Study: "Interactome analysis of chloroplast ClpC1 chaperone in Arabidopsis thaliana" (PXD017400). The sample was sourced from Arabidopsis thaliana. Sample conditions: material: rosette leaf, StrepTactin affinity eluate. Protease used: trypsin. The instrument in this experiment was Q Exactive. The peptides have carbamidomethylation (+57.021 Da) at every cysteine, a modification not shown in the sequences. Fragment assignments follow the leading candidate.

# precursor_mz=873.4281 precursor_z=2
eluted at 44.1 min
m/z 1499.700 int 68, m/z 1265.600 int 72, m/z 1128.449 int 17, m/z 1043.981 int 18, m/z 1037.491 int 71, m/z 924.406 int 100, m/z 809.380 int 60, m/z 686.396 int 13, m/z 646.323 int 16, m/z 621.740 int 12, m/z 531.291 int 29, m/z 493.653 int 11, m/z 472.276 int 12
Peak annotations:
ion	m/z
y8	924.406
y11	1265.600
y9	1037.491
y13	1499.700
y7	809.380
y5	531.291
Assignment: VFSFDLLDYDGGEIR - 99%
PTMs: none
Calculated monoisotopic mass: 1744.8308 Da
Precursor error: +6.2 ppm
Share of listed intensity explained: 80%
Backbone bonds with an ion: 6 of 14
Measured neutral mass: 1744.842 Da